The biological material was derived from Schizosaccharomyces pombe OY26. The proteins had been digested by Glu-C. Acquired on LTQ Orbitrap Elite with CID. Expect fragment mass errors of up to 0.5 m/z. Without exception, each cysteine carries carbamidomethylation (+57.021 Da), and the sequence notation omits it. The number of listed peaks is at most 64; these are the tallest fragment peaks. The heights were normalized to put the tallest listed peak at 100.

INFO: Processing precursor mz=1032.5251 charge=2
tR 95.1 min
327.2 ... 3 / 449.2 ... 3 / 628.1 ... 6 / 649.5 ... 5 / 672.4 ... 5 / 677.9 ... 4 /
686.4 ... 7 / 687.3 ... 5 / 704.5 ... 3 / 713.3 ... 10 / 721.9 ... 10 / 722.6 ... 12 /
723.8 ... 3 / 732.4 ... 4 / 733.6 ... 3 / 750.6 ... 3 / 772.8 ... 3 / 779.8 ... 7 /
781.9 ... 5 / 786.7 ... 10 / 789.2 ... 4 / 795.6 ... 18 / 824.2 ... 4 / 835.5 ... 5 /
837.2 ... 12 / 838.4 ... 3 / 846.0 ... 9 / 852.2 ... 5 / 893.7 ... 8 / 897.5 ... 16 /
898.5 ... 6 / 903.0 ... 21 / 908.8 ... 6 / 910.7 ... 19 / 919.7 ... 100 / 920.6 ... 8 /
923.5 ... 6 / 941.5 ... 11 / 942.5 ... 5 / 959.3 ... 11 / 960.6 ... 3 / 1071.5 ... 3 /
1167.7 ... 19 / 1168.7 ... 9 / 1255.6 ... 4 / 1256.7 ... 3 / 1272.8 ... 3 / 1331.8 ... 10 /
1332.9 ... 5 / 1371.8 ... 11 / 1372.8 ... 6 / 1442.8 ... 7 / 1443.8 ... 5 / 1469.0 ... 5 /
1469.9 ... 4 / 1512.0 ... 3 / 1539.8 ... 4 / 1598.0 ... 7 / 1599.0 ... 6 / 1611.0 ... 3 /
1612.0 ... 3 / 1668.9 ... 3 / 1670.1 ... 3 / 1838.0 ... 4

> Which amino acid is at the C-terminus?
That is glutamate (E).

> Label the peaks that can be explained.
713.3 is y(6)+; 897.5 is y(8)+; 1255.6 is y(11)+; 1512.0 is y(14)+; 1838.0 is y(17)+; 919.7 is y(17)++; 1167.7 is b(11)+; 1598.0 is b(15)+; 1668.9 is b(16)+; 959.3 is b(18)++; 449.2 is y(4)-H2O+; 910.7 is y(17)-H2O++; 898.5 is y(8)+ isotope; 1168.7 is b(11)+ isotope; 1256.7 is y(11)+ isotope; 1599.0 is b(15)+ isotope; 1670.1 is b(16)+ isotope

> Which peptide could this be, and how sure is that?
IIPNDQGARTTPSFVAFTE
Certainty: confident, 99%
Competing matches: n/a